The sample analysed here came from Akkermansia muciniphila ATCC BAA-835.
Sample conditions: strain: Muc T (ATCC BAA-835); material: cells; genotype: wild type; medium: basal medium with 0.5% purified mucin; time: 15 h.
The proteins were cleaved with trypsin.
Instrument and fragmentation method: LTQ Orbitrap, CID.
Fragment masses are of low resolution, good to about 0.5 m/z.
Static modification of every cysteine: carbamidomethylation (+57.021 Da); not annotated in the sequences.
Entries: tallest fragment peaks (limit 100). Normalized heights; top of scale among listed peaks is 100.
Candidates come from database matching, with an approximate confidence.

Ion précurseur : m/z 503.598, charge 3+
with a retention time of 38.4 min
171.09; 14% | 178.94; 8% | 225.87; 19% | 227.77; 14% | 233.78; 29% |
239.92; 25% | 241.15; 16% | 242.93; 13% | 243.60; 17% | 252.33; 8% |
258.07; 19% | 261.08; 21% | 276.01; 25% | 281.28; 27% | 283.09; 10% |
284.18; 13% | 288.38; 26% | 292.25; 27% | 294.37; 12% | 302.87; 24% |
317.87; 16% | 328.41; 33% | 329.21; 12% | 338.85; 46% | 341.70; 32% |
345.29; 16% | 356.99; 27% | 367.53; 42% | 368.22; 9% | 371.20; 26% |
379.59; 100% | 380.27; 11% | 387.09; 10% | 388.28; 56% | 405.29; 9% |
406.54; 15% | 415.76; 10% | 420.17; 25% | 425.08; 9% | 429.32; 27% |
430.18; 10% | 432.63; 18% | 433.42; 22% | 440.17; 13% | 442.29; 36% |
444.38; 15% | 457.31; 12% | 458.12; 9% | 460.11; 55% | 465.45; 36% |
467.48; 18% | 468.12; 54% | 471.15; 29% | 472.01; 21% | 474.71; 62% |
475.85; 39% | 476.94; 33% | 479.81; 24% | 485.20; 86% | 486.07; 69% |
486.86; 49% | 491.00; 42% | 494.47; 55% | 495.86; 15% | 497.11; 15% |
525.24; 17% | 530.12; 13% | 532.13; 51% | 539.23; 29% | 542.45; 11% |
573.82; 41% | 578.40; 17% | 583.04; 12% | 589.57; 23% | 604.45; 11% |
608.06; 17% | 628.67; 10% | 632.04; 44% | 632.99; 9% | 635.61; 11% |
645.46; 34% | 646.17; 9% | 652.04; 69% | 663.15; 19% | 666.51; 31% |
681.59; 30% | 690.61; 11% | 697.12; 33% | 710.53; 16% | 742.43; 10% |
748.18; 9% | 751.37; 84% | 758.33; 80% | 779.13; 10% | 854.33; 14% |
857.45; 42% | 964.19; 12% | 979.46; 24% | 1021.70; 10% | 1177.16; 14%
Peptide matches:
* SGKEQDIVLNMFK [0.99]
Modifications: none
Elemental formula: C66H109N17O21S
Calculated monoisotopic mass: 1507.7705 Da
Intensity explained: 21%
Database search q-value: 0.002
Source protein: Hyalurononglucosaminidase (Amuc_0052, B2ULA9)
Position in protein: 831-843
Fragment ions: 379.59 = b7(2+), 751.37 = y6, 758.33 = b7, 652.04 = y5, 474.71 = y12(3+), 857.45 = b8, 539.23 = y4, 429.32 = b8(2+), 979.46 = y8, 432.63 = y7(2+), 530.12 = b5, 425.08 = y3